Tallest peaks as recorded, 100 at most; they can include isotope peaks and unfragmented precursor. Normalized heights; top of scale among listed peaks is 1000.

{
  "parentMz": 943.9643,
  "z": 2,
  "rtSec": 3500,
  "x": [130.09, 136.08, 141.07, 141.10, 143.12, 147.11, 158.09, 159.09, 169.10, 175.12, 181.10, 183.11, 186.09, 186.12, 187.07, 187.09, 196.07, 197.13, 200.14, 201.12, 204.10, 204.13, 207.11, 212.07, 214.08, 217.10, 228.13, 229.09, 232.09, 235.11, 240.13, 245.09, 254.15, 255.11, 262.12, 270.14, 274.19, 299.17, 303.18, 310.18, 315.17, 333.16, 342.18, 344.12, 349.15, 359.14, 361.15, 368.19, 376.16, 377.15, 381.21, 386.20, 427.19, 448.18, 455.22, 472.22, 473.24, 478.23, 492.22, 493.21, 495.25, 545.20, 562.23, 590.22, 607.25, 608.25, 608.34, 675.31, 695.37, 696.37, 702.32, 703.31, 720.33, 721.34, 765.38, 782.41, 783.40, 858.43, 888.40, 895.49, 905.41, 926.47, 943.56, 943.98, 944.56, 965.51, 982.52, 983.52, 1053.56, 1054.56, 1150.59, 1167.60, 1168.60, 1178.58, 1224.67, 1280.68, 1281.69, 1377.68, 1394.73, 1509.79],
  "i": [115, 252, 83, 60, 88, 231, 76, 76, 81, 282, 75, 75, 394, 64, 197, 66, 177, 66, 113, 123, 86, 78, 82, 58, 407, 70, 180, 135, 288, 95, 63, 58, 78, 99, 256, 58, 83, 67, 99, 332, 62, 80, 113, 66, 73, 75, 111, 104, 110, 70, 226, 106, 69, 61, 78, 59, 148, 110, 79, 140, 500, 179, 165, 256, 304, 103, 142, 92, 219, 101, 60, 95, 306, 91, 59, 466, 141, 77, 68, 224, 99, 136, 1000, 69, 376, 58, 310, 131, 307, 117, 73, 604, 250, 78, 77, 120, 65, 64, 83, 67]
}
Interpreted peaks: 147.11: y1 +K, 310.18: y2 +Y, 381.21: y3 +A, 495.25: y4 +N, 608.34: y5 +I, 695.37: y6 +S, 782.41: y7 +S, 895.49: y8 +I, 982.52: y9 +S, 1053.56: y10 +A, 1167.60: y11 +N, 1280.68: y12 +I, 1394.73: y13 +N, 232.09: b2 +(cam)-SS, 493.21: b4 +FN, 607.25: b5 +N, 720.33: b6 +I, 905.41: b8 +NA, 130.09: y1-NH3, 478.23: y4-NH3, 765.38: y7-NH3, 214.08: b2-H2O, 361.15: b3-H2O, 590.22: b5-NH3, 702.32: b6-H2O, 703.31: b6-NH3, 204.10: a2, 158.09: internal NA-CO, 183.11: internal SI-H2O, 186.09: internal NA, 200.14: internal NI-CO, 201.12: internal SI, 207.11: internal SF-CO, 217.10: internal SF-H2O, 228.13: internal NI, 229.09: internal NN, 235.11: internal SF, 262.12: internal FN, 299.17: internal INA, 315.17: internal SIN, 342.18: internal NNI, 349.15: internal SFN, 376.16: internal FNN, 386.20: internal INAS, 136.08: immonium Y, 608.25: b5 M+1, 696.37: y6 M+1, 721.34: b6 M+1, 783.40: y7 M+1, 983.52: y9 M+1, 1054.56: y10 M+1, 1168.60: y11 M+1, 1281.69: y12 M+1
Assignment: (cam)-SSFNNINASISSINAYK
Conf.: possible

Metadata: Sample source (organism): Escherichia coli. Proteins were proteolysed with trypsin. Mass spectrometer: Q Exactive. Fragmentation method: HCD.